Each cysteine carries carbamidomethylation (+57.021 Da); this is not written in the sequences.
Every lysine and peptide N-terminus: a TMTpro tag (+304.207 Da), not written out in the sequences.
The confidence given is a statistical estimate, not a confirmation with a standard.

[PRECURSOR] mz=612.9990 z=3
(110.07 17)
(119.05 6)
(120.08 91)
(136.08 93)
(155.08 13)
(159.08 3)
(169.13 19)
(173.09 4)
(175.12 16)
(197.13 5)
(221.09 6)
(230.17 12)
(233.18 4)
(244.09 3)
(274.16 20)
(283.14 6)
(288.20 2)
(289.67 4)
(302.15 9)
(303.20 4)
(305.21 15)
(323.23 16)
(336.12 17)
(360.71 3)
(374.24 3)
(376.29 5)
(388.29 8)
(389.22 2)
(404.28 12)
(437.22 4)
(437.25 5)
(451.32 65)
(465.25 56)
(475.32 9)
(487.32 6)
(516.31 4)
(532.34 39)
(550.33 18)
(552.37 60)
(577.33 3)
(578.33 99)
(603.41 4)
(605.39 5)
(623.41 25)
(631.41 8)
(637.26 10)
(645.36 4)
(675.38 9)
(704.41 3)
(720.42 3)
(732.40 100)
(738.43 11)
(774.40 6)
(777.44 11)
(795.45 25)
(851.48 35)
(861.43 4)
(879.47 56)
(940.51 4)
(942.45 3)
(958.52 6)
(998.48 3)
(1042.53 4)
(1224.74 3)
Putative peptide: CLPGFYGDATK (confidence 0.99)
PTMs: only the fixed ones
Molecular formula: C71[13C]14H131N15[15N]4O23S
Theoretical neutral mass: 1835.9737 Da
Mass error: +0.8 ppm
Explained intensity: 77%
Backbone bonds with an ion: 10 of 10
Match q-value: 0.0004
Source protein: Laminin subunit alpha-2 (LAMA2, A0A9F5ICV6)
Position in protein: 247-257
Species: Python bivittatus
Neutral mass: 1835.975 Da
Annotation: 732.40: b4 | 578.33: b2 | 136.08: Y immonium | 120.08: F immonium | 451.32: y1 | 552.37: y2 | 465.25: b1 | 879.47: b5 | 851.48: a5 | 795.45: y5 | 623.41: y3 | 550.33: a2 | 336.12: internal YGD | 305.21: intact tag | 155.08: internal PG | 738.43: y4 | 777.44: y5-H2O | 637.26: internal PGFYGD | 675.38: b3 | 302.15: internal PGF | 958.52: y6 | 221.09: internal YG | 605.39: y3-H2O | 437.25: a1 | 173.09: internal AT | 303.20: y3-H2O++ | 940.51: y6-H2O | 1042.53: b6 | 704.41: a4 | 720.42: y4-H2O | 244.09: internal GDA | 360.71: y4-H2O++ | 389.22: y5-H2O++

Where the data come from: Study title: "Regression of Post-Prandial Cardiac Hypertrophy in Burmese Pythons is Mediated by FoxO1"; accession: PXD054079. The sample was sourced from Python bivittatus. Experimental condition: material: heart ventricle tissue; mixed: pooled feeding timepoints (TMT multiplex). Digest: trypsin. Instrument of acquisition: Q Exactive HF-X. Multiply charged fragments may be listed at their singly charged m/z, since the data were charge-deconvoluted.